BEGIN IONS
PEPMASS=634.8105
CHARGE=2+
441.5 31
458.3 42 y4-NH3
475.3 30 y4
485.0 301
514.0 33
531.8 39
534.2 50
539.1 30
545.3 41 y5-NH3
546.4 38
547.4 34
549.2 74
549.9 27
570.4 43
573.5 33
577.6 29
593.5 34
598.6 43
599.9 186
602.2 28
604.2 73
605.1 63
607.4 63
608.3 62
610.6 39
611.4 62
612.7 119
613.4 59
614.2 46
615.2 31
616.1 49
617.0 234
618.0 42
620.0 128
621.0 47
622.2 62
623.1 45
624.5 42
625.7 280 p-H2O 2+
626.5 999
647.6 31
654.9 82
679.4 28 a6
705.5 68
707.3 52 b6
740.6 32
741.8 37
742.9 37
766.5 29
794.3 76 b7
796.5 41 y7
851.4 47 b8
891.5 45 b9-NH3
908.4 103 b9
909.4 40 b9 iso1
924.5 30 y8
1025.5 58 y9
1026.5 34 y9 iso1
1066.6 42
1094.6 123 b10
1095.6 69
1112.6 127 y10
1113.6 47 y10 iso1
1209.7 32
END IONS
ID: RSTQSFSGGWR
Posterior probability: 99%
Theoretical neutral mass: 1267.6058 Da | Error: +0.5 ppm | Bond coverage: 9 of 10 | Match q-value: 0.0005 | Source protein: ABC transporter domain-containing protein (CHLRE_01g034950v5, A0A2K3E754) | Taxon: Chlamydomonas reinhardtii

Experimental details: Sampled organism(s): Chlamydomonas reinhardtii. Native lysis (liquid N2 grinding, freeze-thaw, NP40 buffer, sonication) or CelLytic PN nuclear extraction; SEC (BioSep-SEC-s4000) or mixed-bed ion exchange (PolyWAX-PolyWAX-PolyCAT); trypsin digestion (SP3 or in solution); C18 desalting; 75 min topspeed CID LC-MS/MS on Orbitrap Fusion or Fusion Lumos. Sample details: run type: fraction series; strain: UTEX 2337 (cell wall-less); material: whole cells; extract: nuclear extract (CelLytic PN kit); method: size exclusion fractionation (BioSep-SEC-s4000), Orbitrap Fusion; fraction: 27. enzyme=trypsin. The fragment scans are low resolution (about ±0.5 m/z).